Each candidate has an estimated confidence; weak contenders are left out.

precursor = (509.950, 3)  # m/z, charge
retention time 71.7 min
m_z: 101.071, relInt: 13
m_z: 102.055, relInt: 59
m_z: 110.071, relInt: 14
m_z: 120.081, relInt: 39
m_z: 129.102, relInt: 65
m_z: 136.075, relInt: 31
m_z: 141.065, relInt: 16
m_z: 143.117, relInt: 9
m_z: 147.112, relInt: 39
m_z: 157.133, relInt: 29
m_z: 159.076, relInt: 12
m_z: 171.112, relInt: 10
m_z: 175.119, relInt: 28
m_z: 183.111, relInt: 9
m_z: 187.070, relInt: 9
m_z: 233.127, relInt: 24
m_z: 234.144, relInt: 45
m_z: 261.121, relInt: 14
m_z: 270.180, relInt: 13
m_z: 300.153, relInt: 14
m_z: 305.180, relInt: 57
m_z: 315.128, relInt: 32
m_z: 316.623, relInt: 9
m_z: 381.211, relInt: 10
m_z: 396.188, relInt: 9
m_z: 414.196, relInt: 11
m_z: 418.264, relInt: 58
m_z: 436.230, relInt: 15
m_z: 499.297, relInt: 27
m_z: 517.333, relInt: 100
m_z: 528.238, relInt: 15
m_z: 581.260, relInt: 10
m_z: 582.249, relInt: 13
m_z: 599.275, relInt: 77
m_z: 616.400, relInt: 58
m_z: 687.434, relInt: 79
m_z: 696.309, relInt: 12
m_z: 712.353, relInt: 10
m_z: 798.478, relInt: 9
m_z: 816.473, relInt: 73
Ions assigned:
  101.071 immonium Q
  102.055 immonium E
  129.102 y1-H2O
  143.117 AV-CO internal
  147.112 y1
  159.076 a2
  171.112 AV internal
  187.070 b2
  234.144 y2
  270.180 AVV internal
  300.153 EAV internal
  305.180 y3
  315.128 b3
  396.188 b4-H2O
  414.196 b4
  418.264 y4
  517.333 y5
  528.238 b5
  581.260 b6-H2O
  582.249 b6-NH3
  599.275 b6
  616.400 y6
  687.434 y7
  712.353 b7
  816.473 y8
Peptide matches:
1. ADQVNALEAVVIASK (99%)
Molecular formula: C66H114N18O23; Calculated mass: 1526.8304 Da; Intensity explained: 76%; Protein's organism: Vibrio cholerae; Order taken from the database: A1-D2

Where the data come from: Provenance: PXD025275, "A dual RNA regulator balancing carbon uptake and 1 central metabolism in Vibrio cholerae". This one is from Vibrio cholerae O1 biovar El Tor str. N16961. Recorded for this sample: material: cell lysate immunoprecipitate; genotype: wild type with SPA-tagged vcdP over-expression plasmid; treatment: anti-FLAG pull-down; medium: LB; time: mid-log phase. Proteolysis was carried out with trypsin. Instrument and fragmentation method: Q Exactive Plus, HCD.